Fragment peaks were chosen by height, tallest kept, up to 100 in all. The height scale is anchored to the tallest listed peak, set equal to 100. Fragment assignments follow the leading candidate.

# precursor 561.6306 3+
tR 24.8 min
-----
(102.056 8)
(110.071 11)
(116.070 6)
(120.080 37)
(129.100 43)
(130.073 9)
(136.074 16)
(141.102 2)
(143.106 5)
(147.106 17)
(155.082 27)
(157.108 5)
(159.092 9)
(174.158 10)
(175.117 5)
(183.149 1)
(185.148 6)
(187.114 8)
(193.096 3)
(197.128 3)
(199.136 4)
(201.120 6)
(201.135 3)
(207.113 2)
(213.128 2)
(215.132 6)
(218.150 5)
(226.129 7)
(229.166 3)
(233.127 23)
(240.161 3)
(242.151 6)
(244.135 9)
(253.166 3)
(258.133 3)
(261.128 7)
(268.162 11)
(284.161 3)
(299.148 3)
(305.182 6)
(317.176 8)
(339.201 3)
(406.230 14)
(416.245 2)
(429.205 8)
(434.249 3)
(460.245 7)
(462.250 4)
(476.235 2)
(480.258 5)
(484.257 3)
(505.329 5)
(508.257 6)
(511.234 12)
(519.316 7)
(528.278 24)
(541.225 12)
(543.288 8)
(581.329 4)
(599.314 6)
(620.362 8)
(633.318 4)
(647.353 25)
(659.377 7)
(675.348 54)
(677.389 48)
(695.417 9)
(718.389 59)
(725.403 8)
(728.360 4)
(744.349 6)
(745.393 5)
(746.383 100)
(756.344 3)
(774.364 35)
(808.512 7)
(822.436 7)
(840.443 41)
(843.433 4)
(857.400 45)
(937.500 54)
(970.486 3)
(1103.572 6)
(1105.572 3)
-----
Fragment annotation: imm E at 102.06 | imm F at 120.08 | imm Y at 136.07 | y2 at 218.15 | b2-17 at 253.17 | y3 at 305.18 | y4 at 406.23 | y9-18(2+) at 460.25 | y5 at 519.32 | b4 at 528.28 | y6 at 620.36 | a5 at 647.35 | y7-18 at 659.38 | b5 at 675.35 | y7 at 677.39 | a6 at 718.39 | b6 at 746.38 | y8-18 at 822.44 | y8 at 840.44 | b7 at 843.43 | y9 at 937.50
Matches:
* LREEFAPYGTITSAK, 0.99
Formula: C76H119N19O24; Calculated monoisotopic mass: 1681.8675 Da; Mass error: +1.4 ppm; Bonds covered: 10 of 14; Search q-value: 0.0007; Order not fixed by the main ion series: L1-E4, A14-K15

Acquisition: The digestion used trypsin.